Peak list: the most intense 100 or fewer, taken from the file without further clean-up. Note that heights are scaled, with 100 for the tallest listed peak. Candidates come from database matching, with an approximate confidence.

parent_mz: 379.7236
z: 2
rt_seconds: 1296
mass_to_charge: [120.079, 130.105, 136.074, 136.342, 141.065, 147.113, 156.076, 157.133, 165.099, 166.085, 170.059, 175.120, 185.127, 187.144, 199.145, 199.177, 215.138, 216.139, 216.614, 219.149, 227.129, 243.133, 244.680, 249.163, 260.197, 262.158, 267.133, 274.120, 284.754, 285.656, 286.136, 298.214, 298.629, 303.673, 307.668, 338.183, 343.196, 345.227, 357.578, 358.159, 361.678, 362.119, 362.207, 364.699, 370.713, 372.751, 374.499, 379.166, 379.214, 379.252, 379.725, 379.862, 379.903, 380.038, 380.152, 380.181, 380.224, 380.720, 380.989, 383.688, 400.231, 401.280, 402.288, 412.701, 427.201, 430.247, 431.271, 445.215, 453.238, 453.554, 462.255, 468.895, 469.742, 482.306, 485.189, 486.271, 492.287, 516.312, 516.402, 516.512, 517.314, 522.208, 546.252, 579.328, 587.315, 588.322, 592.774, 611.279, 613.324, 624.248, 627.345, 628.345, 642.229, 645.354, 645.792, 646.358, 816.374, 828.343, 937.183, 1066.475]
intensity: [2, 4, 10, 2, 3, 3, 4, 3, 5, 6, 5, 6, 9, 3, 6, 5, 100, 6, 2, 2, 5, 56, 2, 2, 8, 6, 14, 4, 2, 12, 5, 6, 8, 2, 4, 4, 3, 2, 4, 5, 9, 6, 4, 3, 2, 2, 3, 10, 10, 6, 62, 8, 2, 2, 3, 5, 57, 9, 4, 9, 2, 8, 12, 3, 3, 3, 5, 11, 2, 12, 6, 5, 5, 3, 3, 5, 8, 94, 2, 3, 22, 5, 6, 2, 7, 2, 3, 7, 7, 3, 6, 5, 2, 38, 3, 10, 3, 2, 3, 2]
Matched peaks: 147.113 (y1 +K), 260.197 (y2 +I), 516.312 (y5 +QAG), 645.354 (y6 +E), 243.133 (b2 +LE), 627.345 (y6-18), 215.138 (a2), 343.196 (a3), 370.713 (precursor-18(2+)), 379.725 (precursor(2+)), 517.314 (y5+i), 628.345 (y6-18+i), 646.358 (y6+i)
Proposed sequence: LEQAGIK
Confidence: 0.85
Calculated monoisotopic mass: 757.4334 Da
Intensity explained: 46%
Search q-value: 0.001
Organism: Homo sapiens
Precursor neutral mass: 757.433 Da
Order not fixed by the main ion series: Q3-G5

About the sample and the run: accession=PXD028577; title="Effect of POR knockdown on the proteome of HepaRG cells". The sample under study is from Homo sapiens. enzyme=trypsin. The mass spectrometer was 6550 iFunnel Q-TOF LC/MS.